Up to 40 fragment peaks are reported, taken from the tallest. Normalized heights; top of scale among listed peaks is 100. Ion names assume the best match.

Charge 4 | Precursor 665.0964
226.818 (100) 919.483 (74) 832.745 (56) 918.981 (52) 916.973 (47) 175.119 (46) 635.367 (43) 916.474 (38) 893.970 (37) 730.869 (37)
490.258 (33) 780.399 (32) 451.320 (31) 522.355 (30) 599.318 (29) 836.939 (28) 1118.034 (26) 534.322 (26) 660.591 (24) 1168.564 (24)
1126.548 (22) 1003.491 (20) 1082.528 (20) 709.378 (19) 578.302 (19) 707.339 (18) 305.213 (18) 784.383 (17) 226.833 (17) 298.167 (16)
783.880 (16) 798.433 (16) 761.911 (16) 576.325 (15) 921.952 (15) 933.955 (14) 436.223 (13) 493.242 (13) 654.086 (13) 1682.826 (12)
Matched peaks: [(175.119, "y1"), (298.167, "y4++"), (305.213, "tag ion"), (436.223, "y6++"), (490.258, "y11+++"), (493.242, "y7++"), (534.322, "b3"), (578.302, "y4-NH3"), (599.318, "y9++"), (635.367, "b4"), (660.591, "parent-H2O++++"), (707.339, "y5-NH3"), (730.869, "b10++"), (780.399, "b11++"), (783.880, "y12-NH3++"), (784.383, "y12-NH3++ isotope"), (798.433, "b5"), (836.939, "b12++"), (893.970, "b13++"), (921.952, "y14-NH3++"), (1003.491, "y15-NH3++"), (1082.528, "b16++"), (1118.034, "y18-NH3++"), (1126.548, "y18++")]
Putative peptide: (tmtpro)-TAGTYYLDRDVINFETYRR
ID confidence: 0.99
Modifications: a TMTpro tag on the N-terminus; Bonds covered: 12 of 18; Protein match: Uncharacterized protein (Bd3499, Q6MHP1); Protein's organism: Bdellovibrio bacteriovorus; Precursor neutral mass: 2656.356 Da

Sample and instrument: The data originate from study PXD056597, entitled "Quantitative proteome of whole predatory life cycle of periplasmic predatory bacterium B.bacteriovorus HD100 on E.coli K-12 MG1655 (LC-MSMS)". Sample from Bdellovibrio bacteriovorus HD100. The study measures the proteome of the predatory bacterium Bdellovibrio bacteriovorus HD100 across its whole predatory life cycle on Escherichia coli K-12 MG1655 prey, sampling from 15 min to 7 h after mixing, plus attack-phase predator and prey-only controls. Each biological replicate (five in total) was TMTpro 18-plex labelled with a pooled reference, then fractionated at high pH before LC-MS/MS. Cell pellets boiled in SDS/DTT, SP3 cleanup, trypsin digestion, TMTpro 18-plex labelling with pooled reference, high-pH reversed-phase prefractionation into 9 pools, nano-LC C18 DDA on Orbitrap with HCD. The sample was digested using trypsin. Mass spectrometer: Orbitrap Fusion Lumos.